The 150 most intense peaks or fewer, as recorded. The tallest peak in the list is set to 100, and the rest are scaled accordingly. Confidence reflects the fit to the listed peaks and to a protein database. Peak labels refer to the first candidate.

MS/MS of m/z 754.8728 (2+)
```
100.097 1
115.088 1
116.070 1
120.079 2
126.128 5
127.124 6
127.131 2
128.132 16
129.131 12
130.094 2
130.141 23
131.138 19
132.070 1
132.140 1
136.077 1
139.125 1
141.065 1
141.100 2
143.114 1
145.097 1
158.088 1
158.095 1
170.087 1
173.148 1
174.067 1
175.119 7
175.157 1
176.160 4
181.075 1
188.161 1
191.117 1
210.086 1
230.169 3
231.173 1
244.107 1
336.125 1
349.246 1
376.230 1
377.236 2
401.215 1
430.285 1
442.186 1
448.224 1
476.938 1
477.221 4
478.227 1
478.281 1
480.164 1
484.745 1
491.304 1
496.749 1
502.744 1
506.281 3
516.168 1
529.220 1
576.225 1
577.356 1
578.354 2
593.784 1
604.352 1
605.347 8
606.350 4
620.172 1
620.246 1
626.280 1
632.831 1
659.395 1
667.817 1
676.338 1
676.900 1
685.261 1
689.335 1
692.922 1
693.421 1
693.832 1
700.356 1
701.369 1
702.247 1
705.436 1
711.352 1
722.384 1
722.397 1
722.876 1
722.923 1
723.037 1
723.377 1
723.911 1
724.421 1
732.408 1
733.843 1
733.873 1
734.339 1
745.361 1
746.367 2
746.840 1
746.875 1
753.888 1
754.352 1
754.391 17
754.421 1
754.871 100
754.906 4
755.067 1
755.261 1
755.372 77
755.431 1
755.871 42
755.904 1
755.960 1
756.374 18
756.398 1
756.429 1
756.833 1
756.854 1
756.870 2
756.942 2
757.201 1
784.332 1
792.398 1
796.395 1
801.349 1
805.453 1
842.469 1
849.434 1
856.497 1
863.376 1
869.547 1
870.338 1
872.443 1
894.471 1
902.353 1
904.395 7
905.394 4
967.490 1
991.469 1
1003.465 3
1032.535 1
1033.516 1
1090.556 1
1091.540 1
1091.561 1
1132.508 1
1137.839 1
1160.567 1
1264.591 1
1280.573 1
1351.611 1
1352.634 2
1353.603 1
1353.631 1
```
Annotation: 120.079 immonium F | 126.128 reporter ion | 127.124 reporter ion | 127.131 reporter ion | 128.132 reporter ion | 129.131 reporter ion | 130.141 reporter ion | 131.138 reporter ion | 132.140 reporter ion+i | 158.095 y1-NH3 | 175.119 y1 | 230.169 cleaved tag | 231.173 cleaved tag+i | 349.246 a1 | 377.236 b1 | 477.221 y4 | 478.227 y4+i | 478.281 a2 | 506.281 b2 | 577.356 a3 | 605.347 b3 | 606.350 b3+i | 746.367 precursor-NH3²⁺ | 746.875 precursor-NH3²⁺+i | 754.871 precursor²⁺ | 842.469 b6-H2O | 904.395 y9 | 905.394 y9+i | 1003.465 y10 | 1132.508 y11
Assignment: [TMT6plex]-FEVPASGDGNMR
Conf.: 90%
Modified residues: a TMT 6/10/11-plex tag on the N-terminus
Chemical formula: C61[13C]4H102N17[15N]O21S
Calculated monoisotopic mass: 1507.7292 Da
Bonds covered: 5 of 11

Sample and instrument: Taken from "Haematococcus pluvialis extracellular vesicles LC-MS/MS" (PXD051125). Sample conditions: organism: Haematococcus pluvialis; material: extracellular vesicles from culture medium; treatment: high light (350 µmol/m2/s) and sodium acetate (45 mM) stress; extract: exosome protein extraction kit, tryptic peptides; method: TMT labelling, HPLC fractionation, LC-MS/MS. Digestion was done with trypsin.